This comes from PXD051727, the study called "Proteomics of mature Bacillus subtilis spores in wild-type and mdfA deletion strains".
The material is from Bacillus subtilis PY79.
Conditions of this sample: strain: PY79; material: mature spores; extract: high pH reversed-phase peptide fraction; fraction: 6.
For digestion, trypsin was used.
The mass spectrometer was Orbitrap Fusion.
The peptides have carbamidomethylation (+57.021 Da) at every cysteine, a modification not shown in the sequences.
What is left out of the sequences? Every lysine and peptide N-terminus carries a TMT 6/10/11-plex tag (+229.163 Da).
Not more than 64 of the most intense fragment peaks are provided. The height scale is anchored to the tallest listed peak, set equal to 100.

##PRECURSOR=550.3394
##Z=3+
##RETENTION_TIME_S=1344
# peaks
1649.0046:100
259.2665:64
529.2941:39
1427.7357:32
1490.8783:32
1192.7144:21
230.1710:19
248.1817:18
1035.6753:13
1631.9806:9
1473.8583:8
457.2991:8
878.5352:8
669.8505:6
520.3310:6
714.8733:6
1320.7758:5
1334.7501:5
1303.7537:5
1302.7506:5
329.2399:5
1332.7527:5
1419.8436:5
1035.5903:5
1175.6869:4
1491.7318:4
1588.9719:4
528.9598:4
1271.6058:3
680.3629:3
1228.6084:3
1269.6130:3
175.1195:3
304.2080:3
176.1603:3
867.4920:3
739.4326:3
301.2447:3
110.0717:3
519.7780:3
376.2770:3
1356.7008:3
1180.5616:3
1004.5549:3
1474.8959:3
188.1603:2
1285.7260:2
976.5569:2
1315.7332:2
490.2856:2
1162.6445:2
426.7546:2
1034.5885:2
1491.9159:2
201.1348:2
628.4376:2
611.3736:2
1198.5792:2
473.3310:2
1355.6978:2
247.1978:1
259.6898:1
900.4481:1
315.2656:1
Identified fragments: 175.1195: y(1) +R; 1192.7144: y(8); 1320.7758: y(9) +Q; 329.2399: b(1) +V; 457.2991: b(2) +Q; 611.3736: b(4) +PG; 739.4326: b(5) +Q; 867.4920: b(6) +Q; 1004.5549: b(7) +H; 1474.8959: b(9) +LK; 628.4376: y(3)-NH3; 1175.6869: y(8)-NH3; 1303.7537: y(9)-NH3; 301.2447: a(1); 976.5569: a(7); 1649.0046: precursor; 110.0717: imm. H; 230.1710: cleaved tag
Shortlist:
* VQPGQQHLKR, 0.90
Elemental formula: C67[13C]8H127N21[15N]2O18 | Calculated monoisotopic mass: 1647.9939 Da | Share of listed intensity explained: 37% | Bonds covered: 7 of 9 | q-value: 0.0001 | Organism: Bacillus subtilis | Measured neutral mass: 1647.996 Da